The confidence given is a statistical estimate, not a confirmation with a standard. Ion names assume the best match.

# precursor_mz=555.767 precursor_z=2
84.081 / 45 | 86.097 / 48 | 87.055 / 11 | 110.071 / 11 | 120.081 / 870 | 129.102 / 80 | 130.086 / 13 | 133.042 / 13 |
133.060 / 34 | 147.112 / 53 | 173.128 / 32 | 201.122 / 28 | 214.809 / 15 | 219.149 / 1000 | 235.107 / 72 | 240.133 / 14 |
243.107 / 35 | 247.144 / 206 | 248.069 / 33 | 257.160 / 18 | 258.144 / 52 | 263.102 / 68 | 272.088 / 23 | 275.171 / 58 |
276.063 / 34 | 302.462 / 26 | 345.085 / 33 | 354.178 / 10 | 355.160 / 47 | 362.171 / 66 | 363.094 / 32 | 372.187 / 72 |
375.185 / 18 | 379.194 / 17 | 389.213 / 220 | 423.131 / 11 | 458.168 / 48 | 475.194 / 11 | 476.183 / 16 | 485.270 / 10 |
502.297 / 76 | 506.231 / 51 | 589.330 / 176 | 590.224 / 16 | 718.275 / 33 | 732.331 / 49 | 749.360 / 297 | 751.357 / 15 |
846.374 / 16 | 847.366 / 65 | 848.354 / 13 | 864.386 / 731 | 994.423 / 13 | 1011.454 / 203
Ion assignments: 147.112 (y1) | 275.171 (y2) | 389.213 (y3) | 502.297 (y4) | 589.330 (y5) | 749.360 (y6) | 375.185 (y6^2) | 864.386 (y7) | 1011.454 (y8) | 506.231 (y8^2) | 247.144 (b2) | 362.171 (b3) | 129.102 (y1-H2O) | 130.086 (y1-NH3) | 257.160 (y2-H2O) | 258.144 (y2-NH3) | 372.187 (y3-NH3) | 485.270 (y4-NH3) | 732.331 (y6-NH3) | 846.374 (y7-H2O) | 847.366 (y7-NH3) | 994.423 (y8-NH3) | 219.149 (a2) | 173.128 (internal SL-CO) | 201.122 (internal SL) | 235.107 (internal FD-CO) | 243.107 (internal NQ) | 248.069 (internal C(+57.02)S) | 263.102 (internal FD) | 276.063 (internal DC(+57.02)) | 345.085 (internal DC(+57.02)S-H2O) | 363.094 (internal DC(+57.02)S) | 423.131 (internal FDC(+57.02)) | 475.194 (internal C(+57.02)SLN) | 476.183 (internal DC(+57.02)SL) | 84.081 (K-NH3 immonium) | 86.097 (L/I immonium) | 87.055 (N immonium) | 120.081 (F immonium) | 133.042 (C(cam) immonium)
Candidate sequences:
#1 VFDC(+57.02)SLNQK (confidence 99%)
Modifications: carbamidomethylation on C4
Formula: C47H75N13O16S
Calculated monoisotopic mass: 1109.5175 Da
Explained intensity: 94%
Cleavages seen: 8 of 8
Order not fixed by the main ion series: none

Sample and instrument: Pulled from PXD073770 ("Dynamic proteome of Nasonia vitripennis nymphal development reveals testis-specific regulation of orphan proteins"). Sample: Nasonia vitripennis. The proteins underwent trypsin digestion. Which instrument? Q Exactive HF.